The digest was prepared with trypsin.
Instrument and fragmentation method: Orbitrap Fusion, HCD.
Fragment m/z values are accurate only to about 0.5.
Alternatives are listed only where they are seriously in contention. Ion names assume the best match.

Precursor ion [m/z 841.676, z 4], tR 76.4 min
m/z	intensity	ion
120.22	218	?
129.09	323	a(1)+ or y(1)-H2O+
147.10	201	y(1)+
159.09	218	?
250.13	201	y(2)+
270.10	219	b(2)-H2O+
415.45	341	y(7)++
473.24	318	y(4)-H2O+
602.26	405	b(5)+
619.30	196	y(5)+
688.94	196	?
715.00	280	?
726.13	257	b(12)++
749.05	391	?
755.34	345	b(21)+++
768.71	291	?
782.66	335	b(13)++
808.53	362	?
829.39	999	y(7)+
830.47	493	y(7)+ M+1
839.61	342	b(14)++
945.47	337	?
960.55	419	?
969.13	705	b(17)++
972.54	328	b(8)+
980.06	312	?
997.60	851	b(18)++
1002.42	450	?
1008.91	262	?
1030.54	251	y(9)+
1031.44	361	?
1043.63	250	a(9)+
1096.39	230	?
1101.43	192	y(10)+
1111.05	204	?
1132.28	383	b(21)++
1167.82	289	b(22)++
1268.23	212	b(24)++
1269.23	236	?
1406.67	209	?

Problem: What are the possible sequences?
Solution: RMAQDLKEVIEHLNTSAGPGDASNPLQQICK (near certain, 99%)

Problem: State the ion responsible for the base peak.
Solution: For m/z 829.39, the assignment is y(7)+: the last 7 residues (PLQQICK), charge 1+.

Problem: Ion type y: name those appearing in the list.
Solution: y1, y2, y5, y7, y9 and y10.